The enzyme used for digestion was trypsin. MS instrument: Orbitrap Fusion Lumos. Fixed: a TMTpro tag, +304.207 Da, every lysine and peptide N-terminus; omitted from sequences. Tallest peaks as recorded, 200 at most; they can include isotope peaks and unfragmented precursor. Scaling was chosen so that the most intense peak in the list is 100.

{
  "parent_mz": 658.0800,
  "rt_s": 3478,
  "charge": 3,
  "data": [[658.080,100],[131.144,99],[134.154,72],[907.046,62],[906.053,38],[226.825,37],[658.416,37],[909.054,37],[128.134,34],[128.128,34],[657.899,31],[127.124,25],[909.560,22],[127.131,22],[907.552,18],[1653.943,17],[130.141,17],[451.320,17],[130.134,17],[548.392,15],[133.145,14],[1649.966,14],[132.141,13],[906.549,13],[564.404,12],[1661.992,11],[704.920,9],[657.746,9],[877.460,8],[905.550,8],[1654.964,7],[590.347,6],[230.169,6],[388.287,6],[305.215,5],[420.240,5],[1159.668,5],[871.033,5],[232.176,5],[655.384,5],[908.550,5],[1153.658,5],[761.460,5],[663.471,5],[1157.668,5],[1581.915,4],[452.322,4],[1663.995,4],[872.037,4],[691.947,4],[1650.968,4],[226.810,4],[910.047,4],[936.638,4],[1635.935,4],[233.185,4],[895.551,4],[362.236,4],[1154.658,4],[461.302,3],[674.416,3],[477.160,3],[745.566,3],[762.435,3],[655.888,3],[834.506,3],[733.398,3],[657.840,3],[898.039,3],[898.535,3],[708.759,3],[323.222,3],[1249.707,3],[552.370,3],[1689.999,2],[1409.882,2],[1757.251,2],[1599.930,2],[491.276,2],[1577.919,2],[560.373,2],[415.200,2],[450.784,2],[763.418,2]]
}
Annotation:
127.12: tag reporter
127.13: tag reporter
128.13: tag reporter
128.13: tag reporter
130.13: tag reporter
130.14: tag reporter
131.14: tag reporter
132.14: tag reporter
133.15: tag reporter
134.15: tag reporter
305.22: cleaved tag
362.24: b1
451.32: y1
452.32: y1 iso1
461.30: b2
548.39: y4^2+
564.40: y2
590.35: b3
655.38: b7^2+
655.89: b7^2+ iso1
658.08: precursor^3+
658.42: precursor^3+ iso1
663.47: y3
691.95: y7^2+
704.92: b8^2+
761.46: b9^2+
762.44: b5
877.46: b6
Potential peptides:
1. GVETADKVLK (99%)
Molecular formula: C70[13C]21H157N15[15N]6O25; Precursor error: -0.2 ppm; Intensity explained: 56%; Cleavages seen: 8 of 9; Measured neutral mass: 1971.218 Da; Order not shown by the fragments: T4-A5